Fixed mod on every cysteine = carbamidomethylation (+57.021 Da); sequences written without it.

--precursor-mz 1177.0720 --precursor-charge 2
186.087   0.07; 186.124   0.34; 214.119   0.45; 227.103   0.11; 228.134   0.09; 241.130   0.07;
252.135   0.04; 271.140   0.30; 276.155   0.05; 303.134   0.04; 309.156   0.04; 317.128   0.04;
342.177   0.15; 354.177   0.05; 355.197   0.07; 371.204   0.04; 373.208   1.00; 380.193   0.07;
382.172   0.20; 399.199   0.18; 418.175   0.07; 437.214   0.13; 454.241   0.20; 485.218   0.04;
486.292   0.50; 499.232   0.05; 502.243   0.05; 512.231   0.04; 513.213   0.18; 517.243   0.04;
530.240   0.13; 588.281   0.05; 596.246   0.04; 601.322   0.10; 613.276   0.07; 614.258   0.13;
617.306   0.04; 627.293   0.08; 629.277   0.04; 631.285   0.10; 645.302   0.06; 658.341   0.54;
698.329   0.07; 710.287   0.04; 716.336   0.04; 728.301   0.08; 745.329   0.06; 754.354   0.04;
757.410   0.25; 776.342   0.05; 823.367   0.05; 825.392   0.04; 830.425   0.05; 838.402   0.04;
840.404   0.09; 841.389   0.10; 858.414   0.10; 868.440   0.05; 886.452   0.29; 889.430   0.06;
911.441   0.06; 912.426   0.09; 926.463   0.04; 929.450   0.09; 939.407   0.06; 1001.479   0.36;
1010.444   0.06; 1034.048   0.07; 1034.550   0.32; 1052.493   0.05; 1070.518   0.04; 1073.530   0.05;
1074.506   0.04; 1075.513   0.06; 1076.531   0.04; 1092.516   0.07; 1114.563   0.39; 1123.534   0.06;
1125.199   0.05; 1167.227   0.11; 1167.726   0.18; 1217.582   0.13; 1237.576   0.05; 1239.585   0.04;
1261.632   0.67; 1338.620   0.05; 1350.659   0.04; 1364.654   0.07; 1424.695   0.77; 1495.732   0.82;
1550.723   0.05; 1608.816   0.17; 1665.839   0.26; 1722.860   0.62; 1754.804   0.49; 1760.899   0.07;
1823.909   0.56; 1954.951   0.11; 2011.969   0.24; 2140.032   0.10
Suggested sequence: NVGAGMTGGLAYFLDEVGDLPEK
Assignment confidence: 99%
Mods: none
Chemical formula: C104H161N25O35S
Backbone bonds with an ion: 20 of 22
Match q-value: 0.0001
From protein: Ferredoxin-dependent glutamate synthase 2 (gltS, P55038)
Species: Synechocystis sp.
Measured neutral mass: 2352.129 Da
Fragment assignments: 276.155 -> y2, 373.208 -> y3, 486.292 -> y4, 601.322 -> y5, 658.341 -> y6, 757.410 -> y7, 886.452 -> y8, 1001.479 -> y9, 1114.563 -> y10, 1261.632 -> y11, 1424.695 -> y12, 1495.732 -> y13, 1608.816 -> y14, 1665.839 -> y15, 1722.860 -> y16, 1823.909 -> y17, 1954.951 -> y18, 2011.969 -> y19, 2140.032 -> y21, 1070.518 -> y21++, 214.119 -> b2, 271.140 -> b3, 342.177 -> b4, 399.199 -> b5, 530.240 -> b6, 631.285 -> b7, 745.329 -> b9, 858.414 -> b10, 929.450 -> b11, 1092.516 -> b12, 1239.585 -> b13, 355.197 -> y3-H2O, 868.440 -> y8-H2O, 382.172 -> b5-NH3, 512.231 -> b6-H2O, 513.213 -> b6-NH3, 613.276 -> b7-H2O, 614.258 -> b7-NH3, 728.301 -> b9-NH3, 840.404 -> b10-H2O, 841.389 -> b10-NH3, 911.441 -> b11-H2O, 912.426 -> b11-NH3, 1074.506 -> b12-H2O, 186.124 -> a2, 371.204 -> a5, 502.243 -> a6, 830.425 -> a10, 186.087 -> GAG internal, 227.103 -> PE internal, 228.134 -> VGA internal, 317.128 -> GAGM internal

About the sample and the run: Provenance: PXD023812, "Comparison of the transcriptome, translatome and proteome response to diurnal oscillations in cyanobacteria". The origin of the sample is Synechocystis sp. PCC 6803 substr. GT-I. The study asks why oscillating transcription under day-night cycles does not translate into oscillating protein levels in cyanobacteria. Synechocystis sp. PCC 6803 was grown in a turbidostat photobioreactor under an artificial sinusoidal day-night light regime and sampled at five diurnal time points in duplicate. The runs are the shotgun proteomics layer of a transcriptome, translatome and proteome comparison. Conditions of this sample: strain: PCC 6803 substrain GT-I; material: cells; medium: BG-11; setting: turbidostat photobioreactor, artificial day-night light regime, 7% CO2. The proteins were cleaved with trypsin. Peptides were fragmented with HCD and the spectra were recorded on Q Exactive HF.